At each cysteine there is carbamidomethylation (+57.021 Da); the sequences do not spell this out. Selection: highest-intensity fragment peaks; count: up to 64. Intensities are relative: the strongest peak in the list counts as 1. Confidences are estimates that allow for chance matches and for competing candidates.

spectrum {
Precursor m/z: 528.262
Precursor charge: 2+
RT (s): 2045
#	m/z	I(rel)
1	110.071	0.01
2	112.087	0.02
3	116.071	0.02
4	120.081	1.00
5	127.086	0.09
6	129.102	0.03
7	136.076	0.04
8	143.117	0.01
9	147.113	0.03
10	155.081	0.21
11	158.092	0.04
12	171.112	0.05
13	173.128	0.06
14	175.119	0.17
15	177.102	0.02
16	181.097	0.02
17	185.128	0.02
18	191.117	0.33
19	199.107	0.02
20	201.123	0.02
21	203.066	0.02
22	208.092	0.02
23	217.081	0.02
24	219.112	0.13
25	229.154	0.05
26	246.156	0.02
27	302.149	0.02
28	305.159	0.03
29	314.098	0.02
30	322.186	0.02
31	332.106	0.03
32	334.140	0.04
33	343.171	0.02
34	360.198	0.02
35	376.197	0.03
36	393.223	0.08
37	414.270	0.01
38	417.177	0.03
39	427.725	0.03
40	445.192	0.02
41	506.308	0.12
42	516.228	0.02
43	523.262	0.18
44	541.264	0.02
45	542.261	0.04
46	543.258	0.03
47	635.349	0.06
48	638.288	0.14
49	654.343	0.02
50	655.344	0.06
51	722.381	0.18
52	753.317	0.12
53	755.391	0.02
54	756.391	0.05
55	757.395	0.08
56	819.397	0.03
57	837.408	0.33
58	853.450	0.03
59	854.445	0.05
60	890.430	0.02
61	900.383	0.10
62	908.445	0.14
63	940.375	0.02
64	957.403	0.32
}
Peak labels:
mz,ion
175.119,y1 +R
322.186,y2 +F
393.223,y3 +A
506.308,y4 +I
635.349,y5 +E
722.381,y6 +S
837.408,y7 +D
908.445,y8 +A
219.112,b2 +FA
334.140,b3 +D
158.092,y1-17
305.159,y2-17
376.197,y3-17
819.397,y7-18
890.430,y8-18
191.117,a2
185.128,internal-IA
203.066,internal-DS
217.081,internal-SE
314.098,internal-DSE-18
332.106,internal-DSE
445.192,internal-DSEI
112.087,imm. R-17
120.081,imm. F
Best candidate: FADSEIAFR (99%)
Modifications: none
Calculated mass: 1054.5084 Da
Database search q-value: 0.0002
Residues the ladder does not order: none

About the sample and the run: The peptides come from proteins digested with trypsin. Spectra from Q Exactive, fragmentation method HCD.